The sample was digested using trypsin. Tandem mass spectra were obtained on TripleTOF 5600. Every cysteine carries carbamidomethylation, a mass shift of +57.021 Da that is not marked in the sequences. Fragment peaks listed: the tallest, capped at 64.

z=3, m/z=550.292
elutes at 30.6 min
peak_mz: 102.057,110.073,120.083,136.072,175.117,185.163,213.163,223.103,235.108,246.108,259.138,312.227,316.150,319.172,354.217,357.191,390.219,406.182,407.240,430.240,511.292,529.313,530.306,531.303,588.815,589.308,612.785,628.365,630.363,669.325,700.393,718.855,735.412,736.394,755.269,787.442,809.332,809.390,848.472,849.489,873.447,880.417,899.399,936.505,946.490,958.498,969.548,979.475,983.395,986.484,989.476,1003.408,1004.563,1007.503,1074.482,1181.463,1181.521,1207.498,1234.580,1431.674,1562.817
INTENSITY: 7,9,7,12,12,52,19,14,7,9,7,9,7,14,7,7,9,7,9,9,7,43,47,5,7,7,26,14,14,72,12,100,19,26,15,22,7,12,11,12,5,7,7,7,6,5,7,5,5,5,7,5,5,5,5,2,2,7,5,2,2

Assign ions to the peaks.
175.117	y1+
430.240	y4+
259.138	y5++
809.390	y7+
612.785	y11++
669.325	y12++
718.855	y13++
213.163	b2+
312.227	b3+
969.548	b9+
185.163	a2+

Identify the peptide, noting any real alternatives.
VLVIGSRDEYSPASR (confidence 99%)

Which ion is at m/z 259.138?
m/z 259.138 is identified as y5++, representing the last 5 residues (SPASR), charge 2+.

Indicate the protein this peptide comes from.
Thymidine phosphorylase (A0A8C1LGF4), residues 433 to 447; the same sequence is also encoded elsewhere (other genes: 6).

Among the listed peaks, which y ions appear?
y1, y4, y5, y7, y11, y12 and y13.

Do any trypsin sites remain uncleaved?
1 (after R7).